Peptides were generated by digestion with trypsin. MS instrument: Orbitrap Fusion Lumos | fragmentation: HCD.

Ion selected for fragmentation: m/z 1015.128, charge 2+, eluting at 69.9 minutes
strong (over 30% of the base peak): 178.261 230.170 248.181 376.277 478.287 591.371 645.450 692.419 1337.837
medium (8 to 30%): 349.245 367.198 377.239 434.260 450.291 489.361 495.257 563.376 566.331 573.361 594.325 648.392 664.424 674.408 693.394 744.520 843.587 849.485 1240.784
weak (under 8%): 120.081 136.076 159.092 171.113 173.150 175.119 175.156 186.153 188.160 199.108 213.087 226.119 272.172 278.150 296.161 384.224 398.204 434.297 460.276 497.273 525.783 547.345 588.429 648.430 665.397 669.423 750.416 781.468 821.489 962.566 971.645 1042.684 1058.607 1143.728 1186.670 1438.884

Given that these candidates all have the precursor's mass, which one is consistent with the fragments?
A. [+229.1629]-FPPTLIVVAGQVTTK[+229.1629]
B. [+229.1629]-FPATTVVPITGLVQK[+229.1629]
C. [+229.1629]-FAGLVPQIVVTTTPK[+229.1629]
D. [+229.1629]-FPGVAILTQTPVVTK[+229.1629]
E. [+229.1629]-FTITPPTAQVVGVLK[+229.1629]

E, sequence [+229.1629]-FTITPPTAQVVGVLK[+229.1629]. The number of matched b and y ions is 2 for A, 2 for B, 2 for C, 2 for D and 19 for E.

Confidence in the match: high
Labelled peaks: imm(F) (120.081), int. TP-CO (171.113), int. TP (199.108), intact tag (230.170), int. TPP-H2O (278.150), int. TPP (296.161), a1 (349.245), int. PPTA (367.198), y1 (376.277), b1 (377.239), int. QVVG (384.224), int. PTAQ (398.204), a2 (450.291), b2-H2O (460.276), b2 (478.287), y2 (489.361), int. PPTAQ (495.257), int. PTAQV (497.273), a3 (563.376), b3-H2O (573.361), y3 (588.429), b3 (591.371), int. PPTAQV (594.325), y4 (645.450), a4 (664.424), y11++ (669.423), b4-H2O (674.408), b4 (692.419), y5 (744.520), y6 (843.587), y7 (971.645), y8 (1042.684), b8 (1058.607), y9 (1143.728), b9 (1186.670), y10 (1240.784), y11 (1337.837), y12 (1438.884)